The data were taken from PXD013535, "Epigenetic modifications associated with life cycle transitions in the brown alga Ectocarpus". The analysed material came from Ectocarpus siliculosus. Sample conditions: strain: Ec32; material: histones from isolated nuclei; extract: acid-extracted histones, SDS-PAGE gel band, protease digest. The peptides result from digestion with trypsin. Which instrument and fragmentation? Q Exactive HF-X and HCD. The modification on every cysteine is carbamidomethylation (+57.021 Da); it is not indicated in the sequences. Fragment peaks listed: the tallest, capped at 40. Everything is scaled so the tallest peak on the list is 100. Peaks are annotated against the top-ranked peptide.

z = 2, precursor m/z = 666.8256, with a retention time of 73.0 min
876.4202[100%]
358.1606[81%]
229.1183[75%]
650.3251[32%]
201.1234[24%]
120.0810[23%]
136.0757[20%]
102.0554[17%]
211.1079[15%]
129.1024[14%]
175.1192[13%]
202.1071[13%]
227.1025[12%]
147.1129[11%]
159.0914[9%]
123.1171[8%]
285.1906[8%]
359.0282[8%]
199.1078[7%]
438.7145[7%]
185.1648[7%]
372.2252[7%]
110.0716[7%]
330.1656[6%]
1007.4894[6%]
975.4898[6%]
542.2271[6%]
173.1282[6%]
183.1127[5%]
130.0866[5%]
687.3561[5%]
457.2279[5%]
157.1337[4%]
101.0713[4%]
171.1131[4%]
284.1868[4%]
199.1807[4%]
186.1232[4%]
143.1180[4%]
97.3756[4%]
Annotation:
m/z 175.1192: y1
m/z 650.3251: y6
m/z 876.4202: y8
m/z 438.7145: y8^2
m/z 975.4898: y9
m/z 229.1183: b2
m/z 358.1606: b3
m/z 457.2279: b4
m/z 211.1079: b2-H2O
m/z 102.0554: a1
m/z 201.1234: a2
m/z 330.1656: a3
m/z 199.1078: internal PE-CO
m/z 227.1025: internal PE
m/z 120.0810: F immonium
Assignment: [Formyl]-TVEVPEPSFGSR
Reliability: about even
Precursor neutral mass: 1331.637 Da